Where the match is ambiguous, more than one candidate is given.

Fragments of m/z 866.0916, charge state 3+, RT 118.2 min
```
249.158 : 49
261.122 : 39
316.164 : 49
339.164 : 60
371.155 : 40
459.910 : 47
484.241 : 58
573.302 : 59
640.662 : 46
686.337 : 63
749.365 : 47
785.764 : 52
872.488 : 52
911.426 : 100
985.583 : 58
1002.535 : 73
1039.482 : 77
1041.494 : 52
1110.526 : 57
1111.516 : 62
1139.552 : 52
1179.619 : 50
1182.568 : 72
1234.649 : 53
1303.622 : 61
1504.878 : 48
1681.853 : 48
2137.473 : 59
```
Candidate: IAKEEDPENLYLAAQYLQEC(cam)AK (about even, 60%)
Peak labels: b6 = 686.337; y7 = 911.426; y8 = 1039.482; y9 = 1110.526; b10 = 1139.552

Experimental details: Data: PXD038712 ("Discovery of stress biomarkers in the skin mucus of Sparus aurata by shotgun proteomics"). Species of origin: Sparus aurata. Conditions of this sample: material: skin mucus; treatment: hypoxia. Protein cleavage by trypsin. The peptides were measured on Q Exactive.